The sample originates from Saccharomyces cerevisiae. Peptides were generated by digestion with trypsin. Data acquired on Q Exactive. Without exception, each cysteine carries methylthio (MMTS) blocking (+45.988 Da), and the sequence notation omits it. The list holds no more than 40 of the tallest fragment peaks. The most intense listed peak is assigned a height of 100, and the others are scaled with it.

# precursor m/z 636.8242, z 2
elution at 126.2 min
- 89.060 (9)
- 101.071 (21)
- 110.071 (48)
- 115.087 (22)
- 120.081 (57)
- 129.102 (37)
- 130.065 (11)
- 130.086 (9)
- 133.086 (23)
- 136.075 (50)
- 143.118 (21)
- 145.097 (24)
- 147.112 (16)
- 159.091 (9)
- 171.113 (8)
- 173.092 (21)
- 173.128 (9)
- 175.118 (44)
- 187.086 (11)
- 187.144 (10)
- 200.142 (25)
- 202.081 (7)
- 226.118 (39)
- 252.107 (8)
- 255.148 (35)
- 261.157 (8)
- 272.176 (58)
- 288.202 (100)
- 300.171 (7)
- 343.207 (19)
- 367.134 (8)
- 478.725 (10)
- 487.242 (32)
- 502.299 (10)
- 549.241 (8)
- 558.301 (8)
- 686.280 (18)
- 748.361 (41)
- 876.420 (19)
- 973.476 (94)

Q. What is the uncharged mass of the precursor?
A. Multiplying (m/z − 1.00728) by 2 gives a neutral mass of 1271.634 Da.

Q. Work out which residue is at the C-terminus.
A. R (arginine).

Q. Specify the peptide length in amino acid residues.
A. It contains 10 residues.

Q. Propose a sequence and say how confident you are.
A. WLPQMDVDIR
Chance of being right: 99%

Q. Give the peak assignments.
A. immonium Q 101.071; immonium W 159.091; y1 175.118; internal PQ 226.118; a2 272.176; y2 288.202; b2 300.171; y8-NH3++ 478.725; y8++ 487.242; y4 502.299; internal PQMDVD 686.280; y6 748.361; y7 876.420; y8 973.476

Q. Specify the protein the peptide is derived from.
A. Vacuolar transporter chaperone complex subunit 4 (VTC4, P47075), residues 477 to 486.

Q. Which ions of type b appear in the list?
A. b2.

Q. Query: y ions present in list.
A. y1, y2, y4, y6, y7 and y8.